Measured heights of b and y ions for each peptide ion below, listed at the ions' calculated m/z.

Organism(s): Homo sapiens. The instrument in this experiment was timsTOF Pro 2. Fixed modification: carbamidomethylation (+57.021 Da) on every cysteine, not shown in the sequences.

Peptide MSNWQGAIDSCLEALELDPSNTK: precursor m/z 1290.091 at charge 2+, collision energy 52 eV
m/z 519.20 | intensity 0.280 | label b4
m/z 546.29 | intensity 1.000 | label y5
m/z 647.26 | intensity 0.539 | label b5
m/z 661.32 | intensity 0.476 | label y6
m/z 774.40 | intensity 0.573 | label y7
m/z 775.32 | intensity 0.280 | label b7
m/z 888.40 | intensity 0.623 | label b8
m/z 903.44 | intensity 0.503 | label y8
m/z 1003.43 | intensity 0.524 | label b9
m/z 1016.53 | intensity 0.413 | label y9
m/z 1087.56 | intensity 0.378 | label y10
m/z 1090.46 | intensity 0.448 | label b10

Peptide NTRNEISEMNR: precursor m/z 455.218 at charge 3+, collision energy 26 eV
m/z 308.15 | intensity 0.363 | label b5^2+
m/z 372.20 | intensity 0.391 | label b3
m/z 420.20 | intensity 0.274 | label y3
m/z 486.24 | intensity 0.544 | label b4
m/z 549.24 | intensity 0.367 | label y4
m/z 574.78 | intensity 0.582 | label y9^2+
m/z 615.28 | intensity 0.856 | label b5
m/z 625.30 | intensity 0.535 | label y10^2+
m/z 636.28 | intensity 1.000 | label y5
m/z 728.37 | intensity 0.419 | label b6
m/z 749.36 | intensity 0.409 | label y6
m/z 815.40 | intensity 0.484 | label b7
m/z 878.40 | intensity 0.214 | label y7
m/z 944.44 | intensity 0.153 | label b8
m/z 992.45 | intensity 0.470 | label y8

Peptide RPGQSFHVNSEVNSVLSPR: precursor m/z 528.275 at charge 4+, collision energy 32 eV
m/z 272.17 | intensity 0.294 | label y2
m/z 311.18 | intensity 0.270 | label b3
m/z 359.20 | intensity 0.220 | label y3
m/z 405.70 | intensity 0.294 | label b7^2+
m/z 439.24 | intensity 0.463 | label b4
m/z 455.24 | intensity 0.378 | label b8^2+
m/z 472.29 | intensity 1.000 | label y4
m/z 512.26 | intensity 0.328 | label b9^2+
m/z 526.27 | intensity 0.135 | label b5
m/z 544.29 | intensity 0.362 | label y10^2+
m/z 555.78 | intensity 0.523 | label b10^2+
m/z 571.36 | intensity 0.166 | label y5
m/z 620.30 | intensity 0.375 | label b11^2+
m/z 658.39 | intensity 0.270 | label y6
m/z 669.83 | intensity 0.243 | label b12^2+
m/z 673.34 | intensity 0.375 | label b6
m/z 726.85 | intensity 0.230 | label b13^2+
m/z 770.37 | intensity 0.581 | label b14^2+
m/z 772.43 | intensity 0.294 | label y7
m/z 810.40 | intensity 0.466 | label b7
m/z 871.50 | intensity 0.030 | label y8
m/z 909.47 | intensity 0.030 | label b8
m/z 1023.51 | intensity 0.149 | label b9
m/z 1239.59 | intensity 0.071 | label b11
m/z 1338.65 | intensity 0.030 | label b12

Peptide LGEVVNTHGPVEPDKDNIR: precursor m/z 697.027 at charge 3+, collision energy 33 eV
m/z 399.22 | intensity 0.520 | label b4
m/z 402.25 | intensity 0.635 | label y3
m/z 429.23 | intensity 0.569 | label y7^2+
m/z 498.29 | intensity 0.608 | label b5
m/z 552.30 | intensity 0.127 | label b11^2+
m/z 591.81 | intensity 0.641 | label y10^2+
m/z 612.34 | intensity 0.381 | label b6
m/z 620.32 | intensity 0.536 | label y11^2+
m/z 645.37 | intensity 0.563 | label y5
m/z 688.85 | intensity 1.000 | label y12^2+
m/z 713.38 | intensity 0.398 | label b7
m/z 739.37 | intensity 0.917 | label y13^2+
m/z 760.39 | intensity 0.215 | label y6
m/z 796.39 | intensity 0.403 | label y14^2+
m/z 844.42 | intensity 0.343 | label b16^2+
m/z 845.93 | intensity 0.420 | label y15^2+
m/z 850.44 | intensity 0.458 | label b8
m/z 857.45 | intensity 0.442 | label y7
m/z 895.46 | intensity 0.525 | label y16^2+
m/z 907.46 | intensity 0.475 | label b9
m/z 959.98 | intensity 0.376 | label y17^2+
m/z 986.49 | intensity 0.298 | label y8
m/z 988.50 | intensity 0.591 | label y18^2+
m/z 1103.58 | intensity 0.326 | label b11
m/z 1182.61 | intensity 0.458 | label y10
m/z 1232.63 | intensity 0.348 | label b12
m/z 1239.63 | intensity 0.591 | label y11

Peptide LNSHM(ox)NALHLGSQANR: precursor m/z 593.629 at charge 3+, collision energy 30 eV
m/z 315.17 | intensity 0.035 | label b3
m/z 360.20 | intensity 0.345 | label y3
m/z 373.20 | intensity 0.482 | label y7^2+
m/z 392.67 | intensity 0.486 | label b7^2+
m/z 441.73 | intensity 0.482 | label y8^2+
m/z 452.23 | intensity 0.227 | label b4
m/z 488.26 | intensity 0.177 | label y4
m/z 517.75 | intensity 0.678 | label b9^2+
m/z 533.79 | intensity 0.380 | label y10^2+
m/z 575.29 | intensity 0.518 | label y5
m/z 602.80 | intensity 0.314 | label b11^2+
m/z 632.31 | intensity 0.373 | label y6
m/z 664.33 | intensity 0.435 | label y12^2+
m/z 713.30 | intensity 0.369 | label b6
m/z 732.86 | intensity 0.486 | label y13^2+
m/z 745.40 | intensity 1.000 | label y7
m/z 745.86 | intensity 0.035 | label b14^2+
m/z 776.38 | intensity 0.753 | label y14^2+
m/z 784.34 | intensity 0.298 | label b7
m/z 833.40 | intensity 0.322 | label y15^2+
m/z 882.45 | intensity 0.227 | label y8
m/z 897.42 | intensity 0.420 | label b8
m/z 995.54 | intensity 0.274 | label y9
m/z 1180.62 | intensity 0.098 | label y11